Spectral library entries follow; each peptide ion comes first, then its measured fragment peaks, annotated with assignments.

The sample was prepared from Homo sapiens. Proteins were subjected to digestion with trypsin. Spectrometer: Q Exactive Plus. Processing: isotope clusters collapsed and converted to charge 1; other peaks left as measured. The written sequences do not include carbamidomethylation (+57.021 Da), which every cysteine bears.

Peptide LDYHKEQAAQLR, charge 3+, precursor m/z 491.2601
(101.071, 15)[imm Q] (102.055, 24)[imm E] (110.072, 17)[imm H] (129.102, 34) (131.081, 4)
(136.075, 23)[imm Y] (147.112, 4) (157.133, 3) (158.617, 5) (158.629, 4)
(159.076, 5) (175.072, 3) (175.119, 18)[y1] (181.097, 6) (183.112, 4)
(201.123, 14)[a2] (216.690, 4) (229.118, 18)[b2] (257.179, 8) (288.202, 24)[y2]
(301.128, 12)[internal YH] (327.132, 3) (377.569, 4) (385.220, 4) (391.162, 4)
(405.232, 4) (409.375, 13) (415.887, 4) (420.993, 4) (430.705, 4)
(431.697, 6) (440.401, 5) (441.696, 18) (454.247, 9) (472.268, 23)[y8++]
(481.736, 19) (484.288, 29) (487.297, 27)[y4] (513.349, 23) (534.271, 7)
(534.722, 6) (558.339, 11)[y5] (562.256, 5) (563.262, 7) (577.644, 7)
(578.311, 4) (581.562, 3) (583.354, 16) (592.847, 4) (620.656, 6)
(632.292, 6) (634.495, 18) (679.847, 40)[y11++] (712.400, 4) (807.385, 7)
(812.435, 4) (815.430, 17)[y7] (943.532, 8)[y8] (991.953, 4) (1080.591, 74)[y9]
(1243.655, 100)[y10] (1358.688, 33)[y11] (1370.762, 24) (1648.637, 32)
How sure: 99%